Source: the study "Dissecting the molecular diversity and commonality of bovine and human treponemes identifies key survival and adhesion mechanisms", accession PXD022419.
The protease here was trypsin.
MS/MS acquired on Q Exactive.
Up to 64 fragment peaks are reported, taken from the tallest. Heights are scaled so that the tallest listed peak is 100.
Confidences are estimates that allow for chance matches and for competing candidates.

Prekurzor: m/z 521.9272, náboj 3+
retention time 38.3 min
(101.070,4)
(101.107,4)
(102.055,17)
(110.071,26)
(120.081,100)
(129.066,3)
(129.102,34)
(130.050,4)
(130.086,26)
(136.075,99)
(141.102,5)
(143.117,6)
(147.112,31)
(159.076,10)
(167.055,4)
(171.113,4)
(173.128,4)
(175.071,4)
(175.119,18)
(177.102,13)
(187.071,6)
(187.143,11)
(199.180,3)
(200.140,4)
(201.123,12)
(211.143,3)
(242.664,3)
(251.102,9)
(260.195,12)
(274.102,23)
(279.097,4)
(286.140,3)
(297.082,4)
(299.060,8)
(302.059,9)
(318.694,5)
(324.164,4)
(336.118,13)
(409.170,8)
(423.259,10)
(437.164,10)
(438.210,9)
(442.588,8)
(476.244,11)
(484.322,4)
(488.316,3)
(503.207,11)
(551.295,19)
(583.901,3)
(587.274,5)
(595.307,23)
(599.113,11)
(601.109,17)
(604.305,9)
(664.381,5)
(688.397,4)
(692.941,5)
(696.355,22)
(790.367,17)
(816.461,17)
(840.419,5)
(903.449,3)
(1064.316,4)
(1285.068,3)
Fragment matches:
ion	m/z
y1 +K	147.112
y2 +I	260.195
y3 +Y	423.259
y5 +GD	595.307
y6 +T	696.355
b2^2 +KK	129.102
y1-NH3	130.086
a1	101.107
internal TG	159.076
internal EG	187.071
internal DY-CO	251.102
internal TGD	274.102
internal DY	279.097
internal GDY	336.118
internal TGDY	437.164
imm. E	102.055
imm. F	120.081
imm. Y	136.075
Suggested sequence: KKDYEGFTGDYIK [99%]
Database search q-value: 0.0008
From protein: FAD-binding PCMH-type domain-containing protein (HMPREF9195_01261, A0AA87NS94)
Residues: 173-185
Observed mass: 1562.760 Da
Order not fixed by the main ion series: D3-F7, G9-D10